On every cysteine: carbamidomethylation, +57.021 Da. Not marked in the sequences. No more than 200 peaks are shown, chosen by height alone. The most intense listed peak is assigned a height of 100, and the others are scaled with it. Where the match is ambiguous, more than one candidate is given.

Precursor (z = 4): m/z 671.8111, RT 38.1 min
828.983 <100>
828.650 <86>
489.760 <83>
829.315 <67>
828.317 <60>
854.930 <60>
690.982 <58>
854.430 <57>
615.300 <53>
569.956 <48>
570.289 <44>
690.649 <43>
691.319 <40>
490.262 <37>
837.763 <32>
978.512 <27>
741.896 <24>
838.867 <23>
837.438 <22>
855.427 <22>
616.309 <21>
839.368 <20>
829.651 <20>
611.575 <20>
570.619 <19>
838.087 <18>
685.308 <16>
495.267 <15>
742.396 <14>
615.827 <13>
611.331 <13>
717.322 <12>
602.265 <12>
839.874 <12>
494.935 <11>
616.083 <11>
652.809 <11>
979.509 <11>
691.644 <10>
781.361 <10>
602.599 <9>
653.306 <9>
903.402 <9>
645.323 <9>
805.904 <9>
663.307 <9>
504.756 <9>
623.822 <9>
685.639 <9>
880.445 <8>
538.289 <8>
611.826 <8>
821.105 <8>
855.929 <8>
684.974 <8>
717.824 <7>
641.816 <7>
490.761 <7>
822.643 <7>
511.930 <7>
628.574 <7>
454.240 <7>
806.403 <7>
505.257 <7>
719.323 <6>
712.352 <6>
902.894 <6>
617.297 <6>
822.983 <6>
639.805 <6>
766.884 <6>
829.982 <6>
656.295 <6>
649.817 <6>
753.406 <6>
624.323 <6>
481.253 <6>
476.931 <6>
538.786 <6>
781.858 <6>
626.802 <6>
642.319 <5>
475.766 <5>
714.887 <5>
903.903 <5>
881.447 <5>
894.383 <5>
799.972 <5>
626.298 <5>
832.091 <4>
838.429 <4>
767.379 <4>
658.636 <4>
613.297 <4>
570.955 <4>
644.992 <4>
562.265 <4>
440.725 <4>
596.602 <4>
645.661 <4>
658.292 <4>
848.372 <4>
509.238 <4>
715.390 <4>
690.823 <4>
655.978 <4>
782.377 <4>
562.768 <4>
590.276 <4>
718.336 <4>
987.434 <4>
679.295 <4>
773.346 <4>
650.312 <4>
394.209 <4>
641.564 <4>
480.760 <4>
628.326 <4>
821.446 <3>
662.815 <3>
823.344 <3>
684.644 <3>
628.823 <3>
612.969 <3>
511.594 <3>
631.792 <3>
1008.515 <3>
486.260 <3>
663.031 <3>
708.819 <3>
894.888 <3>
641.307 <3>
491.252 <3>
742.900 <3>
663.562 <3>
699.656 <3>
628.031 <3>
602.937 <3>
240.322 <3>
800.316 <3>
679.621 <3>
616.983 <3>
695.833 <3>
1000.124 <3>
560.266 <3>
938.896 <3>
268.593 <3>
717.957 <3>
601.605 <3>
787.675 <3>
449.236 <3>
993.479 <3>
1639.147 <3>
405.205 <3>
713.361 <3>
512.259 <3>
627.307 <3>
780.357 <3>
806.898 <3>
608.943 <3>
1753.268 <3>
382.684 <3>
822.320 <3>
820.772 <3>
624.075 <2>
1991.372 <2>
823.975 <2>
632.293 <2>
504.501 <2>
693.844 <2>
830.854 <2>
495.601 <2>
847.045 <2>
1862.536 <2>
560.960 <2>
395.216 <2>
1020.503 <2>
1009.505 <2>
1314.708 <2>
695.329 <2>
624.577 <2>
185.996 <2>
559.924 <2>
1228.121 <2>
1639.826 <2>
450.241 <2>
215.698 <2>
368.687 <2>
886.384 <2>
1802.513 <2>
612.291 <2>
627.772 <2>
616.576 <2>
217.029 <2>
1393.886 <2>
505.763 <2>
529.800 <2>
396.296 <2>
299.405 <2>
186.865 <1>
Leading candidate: KEDLEPPAQDQEAKEQEENEEAK [confident]
Chemical formula: C110H174N30O48; Calculated monoisotopic mass: 2683.2097 Da; Share of listed intensity explained: 26%; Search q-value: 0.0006; From protein: Gamma-synuclein (Sncg, Q9Z0F7); Residues: 97-119; Precursor neutral mass: 2683.215 Da
Peak identities:
ion	m/z
y18+++ M+1	690.98
b5	615.30
y18+++	690.65
y18+++ M+2	691.32
y14++	838.87
b5 M+1	616.31
y14++ M+1	839.37
y12++	717.32
y15+++	602.27
y14++ M+2	839.87
y11++	652.81
y13++	781.36
y15+++ M+1	602.60
y11++ M+1	653.31
y15++ M+1	903.40
b9++	504.76
b8	880.45
y12++ M+1	717.82
b9++ M+1	505.26
y6	719.32
b6	712.35
y15++	902.89
b11-H2O++	617.30
y13++ M+1	781.86
b11++ M+1	626.80
y15++ M+2	903.90
b8 M+1	881.45
y15-NH3++	894.38
b11++	626.30
b10++	562.27
b8++	440.73
y17+++	658.29
y7	848.37
int(PPAQD)	509.24
b12++	690.82
b17+++	655.98
b10++ M+1	562.77
y5	590.28
int(PPAQ)	394.21
b16+++	612.97
b9	1008.52
b4	486.26
y12-NH3++	708.82
y15-NH3++ M+1	894.89
y15+++ M+2	602.94
b7++	405.21
b6 M+1	713.36
b11++ M+2	627.31
b6-NH3	695.33
b9++ M+2	505.76

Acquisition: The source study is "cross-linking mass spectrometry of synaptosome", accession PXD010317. The sample was obtained from Mus musculus. The sample: run type: fraction series; strain: C57BL/6; material: cerebellum; extract: synaptosome fraction; treatment: DSSO cross-linking; fraction: SCX fraction 17. The peptides result from digestion with trypsin. How were the spectra acquired? On LTQ Orbitrap Elite, using CID.